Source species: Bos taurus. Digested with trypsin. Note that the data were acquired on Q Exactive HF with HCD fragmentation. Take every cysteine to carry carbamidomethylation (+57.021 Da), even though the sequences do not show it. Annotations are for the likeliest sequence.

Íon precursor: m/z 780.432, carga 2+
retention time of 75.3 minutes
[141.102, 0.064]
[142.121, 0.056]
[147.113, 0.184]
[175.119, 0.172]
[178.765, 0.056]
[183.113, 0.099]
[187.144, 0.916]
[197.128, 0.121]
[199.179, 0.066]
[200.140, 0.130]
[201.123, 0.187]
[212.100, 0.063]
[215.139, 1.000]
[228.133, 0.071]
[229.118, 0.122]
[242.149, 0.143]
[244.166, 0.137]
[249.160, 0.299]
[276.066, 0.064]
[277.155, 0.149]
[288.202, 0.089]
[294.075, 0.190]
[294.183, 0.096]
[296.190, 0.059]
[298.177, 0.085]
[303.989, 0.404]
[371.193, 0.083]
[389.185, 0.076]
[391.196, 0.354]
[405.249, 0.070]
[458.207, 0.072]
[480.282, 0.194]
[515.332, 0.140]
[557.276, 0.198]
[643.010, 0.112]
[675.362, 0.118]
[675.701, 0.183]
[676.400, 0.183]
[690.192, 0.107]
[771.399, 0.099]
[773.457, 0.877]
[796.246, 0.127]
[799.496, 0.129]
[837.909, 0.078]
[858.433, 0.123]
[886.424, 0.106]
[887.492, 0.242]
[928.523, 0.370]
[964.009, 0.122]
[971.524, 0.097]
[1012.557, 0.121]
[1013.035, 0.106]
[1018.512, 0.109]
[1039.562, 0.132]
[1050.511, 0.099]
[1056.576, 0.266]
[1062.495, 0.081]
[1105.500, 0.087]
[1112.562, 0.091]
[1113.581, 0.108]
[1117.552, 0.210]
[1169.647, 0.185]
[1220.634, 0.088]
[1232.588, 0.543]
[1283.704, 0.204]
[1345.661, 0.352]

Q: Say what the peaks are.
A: y1 +R (175.119), y2 +I (288.202), y4 +QV (515.332), y8 (928.523), y9 +Q (1056.576), y10 +L (1169.647), y11 +N (1283.704), b2 +YL (277.155), b3 +N (391.196), y9-NH3 (1039.562), a2 (249.160)

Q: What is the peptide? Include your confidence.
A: YLNLQENGIQVIR
Reliability: 0.99

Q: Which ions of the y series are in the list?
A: y1, y2, y4, y8, y9, y10 and y11.

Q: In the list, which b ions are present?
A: b2 and b3.

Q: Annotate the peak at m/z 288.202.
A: m/z 288.202 is y2: the last 2 residues (IR), charge 1+.